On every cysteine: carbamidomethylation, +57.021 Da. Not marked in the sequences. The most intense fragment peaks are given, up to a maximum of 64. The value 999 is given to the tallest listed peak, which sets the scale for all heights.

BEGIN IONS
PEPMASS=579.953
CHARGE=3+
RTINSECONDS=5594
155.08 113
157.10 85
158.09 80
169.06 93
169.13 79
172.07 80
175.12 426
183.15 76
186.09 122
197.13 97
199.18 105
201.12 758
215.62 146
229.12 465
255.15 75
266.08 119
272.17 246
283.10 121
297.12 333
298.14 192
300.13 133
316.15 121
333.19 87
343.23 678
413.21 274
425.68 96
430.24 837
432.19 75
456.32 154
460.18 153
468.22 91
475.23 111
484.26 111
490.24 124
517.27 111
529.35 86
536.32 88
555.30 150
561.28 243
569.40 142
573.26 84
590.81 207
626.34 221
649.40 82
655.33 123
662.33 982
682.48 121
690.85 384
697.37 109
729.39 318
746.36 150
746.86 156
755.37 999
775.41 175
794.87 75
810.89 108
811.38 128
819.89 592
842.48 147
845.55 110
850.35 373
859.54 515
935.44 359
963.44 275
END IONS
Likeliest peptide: VEEAEGVNLITMPGTR with a sodium ion in place of a proton (+21.982 Da) (unlocalised)
Probability: 0.90
Source protein: Oligopeptide/dipeptide ABC transporter, periplasmic substrate-binding protein (SPO3774, Q5LLZ1); Location: 259-274; Protein's organism: Ruegeria pomeroyi; Neutral mass: 1736.837 Da
Annotation: 155.08 = internal PG; 157.10 = internal GV; 158.09 = y1-NH3; 175.12 = y1; 201.12 = a2; 215.62 = y4^2+; 229.12 = b2; 333.19 = y3; 413.21 = y4-NH3; 430.24 = y4; 561.28 = y5; 655.33 = y12^2+; 662.33 = y6; 690.85 = y13^2+; 746.36 = y14-H2O^2+; 746.86 = y14-H2O^2+ iso1; 755.37 = y14^2+; 775.41 = y7; 810.89 = y15-H2O^2+; 811.38 = y15-NH3^2+; 819.89 = y15^2+; 850.35 = b8; 935.44 = a9; 963.44 = b9

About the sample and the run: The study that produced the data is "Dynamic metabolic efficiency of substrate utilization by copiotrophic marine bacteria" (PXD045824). Organisms in this study: Alteromonas macleodii and Ruegeria pomeroyi DSS-3. Peptides were produced with trypsin as the protease. The instrument used was Orbitrap Fusion.